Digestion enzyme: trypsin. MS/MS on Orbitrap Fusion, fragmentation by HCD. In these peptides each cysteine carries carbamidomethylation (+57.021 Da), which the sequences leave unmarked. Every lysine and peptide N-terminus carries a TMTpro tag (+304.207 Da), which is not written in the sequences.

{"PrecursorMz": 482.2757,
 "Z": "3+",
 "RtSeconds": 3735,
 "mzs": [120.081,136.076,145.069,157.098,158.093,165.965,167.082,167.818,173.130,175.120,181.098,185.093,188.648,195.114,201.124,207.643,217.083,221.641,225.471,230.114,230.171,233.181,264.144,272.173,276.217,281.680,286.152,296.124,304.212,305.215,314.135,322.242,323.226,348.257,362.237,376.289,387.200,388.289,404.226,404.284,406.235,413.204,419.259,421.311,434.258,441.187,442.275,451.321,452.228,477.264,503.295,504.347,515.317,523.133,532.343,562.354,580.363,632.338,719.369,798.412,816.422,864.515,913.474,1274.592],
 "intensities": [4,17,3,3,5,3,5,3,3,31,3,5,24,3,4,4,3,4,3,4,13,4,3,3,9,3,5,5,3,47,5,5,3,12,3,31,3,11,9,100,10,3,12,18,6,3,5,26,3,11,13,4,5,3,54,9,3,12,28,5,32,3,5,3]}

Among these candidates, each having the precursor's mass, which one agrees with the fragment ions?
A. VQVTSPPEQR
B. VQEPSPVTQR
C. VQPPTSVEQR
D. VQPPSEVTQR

D, which is VQPPSEVTQR. Matched b and y fragment ions: 4 for A, 6 for B, 6 for C and 9 for D.

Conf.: near certain, 99%
Identified fragments: {"175.120": "y1", "404.226": "y3", "503.295": "y4", "632.338": "y5", "719.369": "y6", "816.422": "y7", "913.474": "y8", "404.284": "b1", "532.343": "b2", "158.093": "y1-NH3", "286.152": "y2-NH3", "387.200": "y3-NH3", "798.412": "y7-H2O", "515.317": "b2-NH3", "376.289": "a1", "504.347": "a2", "157.098": "internal PS-CO", "167.082": "internal PS-H2O", "173.130": "internal VT-CO", "185.093": "internal PS", "195.114": "internal PP", "201.124": "internal VT", "217.083": "internal SE", "230.114": "internal TQ", "296.124": "internal PSE-H2O", "314.135": "internal PSE", "413.204": "internal PSEV", "305.215": "tag ion"}